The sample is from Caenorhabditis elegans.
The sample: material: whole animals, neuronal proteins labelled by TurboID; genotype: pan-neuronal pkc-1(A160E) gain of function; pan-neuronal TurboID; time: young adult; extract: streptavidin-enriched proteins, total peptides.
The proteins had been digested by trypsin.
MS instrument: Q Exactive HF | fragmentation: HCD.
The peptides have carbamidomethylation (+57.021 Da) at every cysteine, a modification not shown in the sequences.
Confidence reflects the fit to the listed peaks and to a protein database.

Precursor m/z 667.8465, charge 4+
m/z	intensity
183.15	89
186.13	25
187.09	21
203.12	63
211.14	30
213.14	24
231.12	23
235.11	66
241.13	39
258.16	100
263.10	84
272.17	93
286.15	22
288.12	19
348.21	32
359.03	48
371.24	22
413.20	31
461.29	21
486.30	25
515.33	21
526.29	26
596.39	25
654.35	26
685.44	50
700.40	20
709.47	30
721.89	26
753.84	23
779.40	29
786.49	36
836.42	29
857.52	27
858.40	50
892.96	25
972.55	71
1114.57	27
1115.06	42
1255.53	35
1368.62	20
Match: VMPISDLQINDTEEMKDLPKPVR (confidence 90%)
Elemental formula: C115H194N30O38S2
Precursor mass error: -1.6 ppm
Backbone bonds with an ion: 9 of 22
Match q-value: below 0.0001
Organism: Caenorhabditis elegans
Order taken from the database: V1-M2, P3-I4, S5-Q8, T12-D17, P19-K20, P21-R23
Fragment assignments: a2 = 203.12 | y6 = 709.47 | y14(2+) = 836.42 | y13(2+) = 779.40 | y19(2+) = 1114.57 | y12(2+) = 721.89 | y5 = 596.39 | y15(2+) = 892.96 | b2 = 231.12 | y3 = 371.24